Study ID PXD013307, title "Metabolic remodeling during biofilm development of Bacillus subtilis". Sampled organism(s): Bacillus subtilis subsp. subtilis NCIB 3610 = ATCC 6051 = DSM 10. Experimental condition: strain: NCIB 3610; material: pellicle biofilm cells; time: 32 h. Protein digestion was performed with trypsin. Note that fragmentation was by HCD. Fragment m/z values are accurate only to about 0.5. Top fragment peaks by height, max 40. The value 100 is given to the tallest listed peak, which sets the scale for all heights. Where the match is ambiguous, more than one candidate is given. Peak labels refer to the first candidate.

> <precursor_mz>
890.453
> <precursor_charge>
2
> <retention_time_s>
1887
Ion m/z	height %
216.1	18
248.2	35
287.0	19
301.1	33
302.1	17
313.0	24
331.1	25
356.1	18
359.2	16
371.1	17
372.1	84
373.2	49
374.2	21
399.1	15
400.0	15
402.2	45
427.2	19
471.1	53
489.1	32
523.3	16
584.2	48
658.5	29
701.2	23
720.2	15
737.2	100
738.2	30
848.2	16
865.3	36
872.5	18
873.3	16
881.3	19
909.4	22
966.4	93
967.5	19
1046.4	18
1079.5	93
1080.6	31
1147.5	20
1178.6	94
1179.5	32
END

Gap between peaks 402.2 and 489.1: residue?
Between the peaks lies a gap of 86.9, matching serine (S), for which the residue mass is 87.0.

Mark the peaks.
313.0: b3-H2O | 331.1: b3 | 402.2: b4 | 427.2: y3 | 471.1: b5-H2O | 489.1: b5 | 584.2: b6-H2O | 701.2: b7 | 720.2: y6-NH3 | 737.2: y6 | 738.2: y6 isotope | 865.3: y7 | 881.3: parent-H2O++ | 966.4: y8 | 967.5: y8 isotope | 1079.5: y9 | 1080.6: y9 isotope | 1178.6: y10 | 1179.5: y10 isotope

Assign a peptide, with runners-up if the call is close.
- DSQASIVLTQPNVHDR	0.99

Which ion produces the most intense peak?
m/z 737.2, ion y6, the last 6 residues (PNVHDR), charge 1+.

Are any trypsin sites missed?
Missed cleavages: none.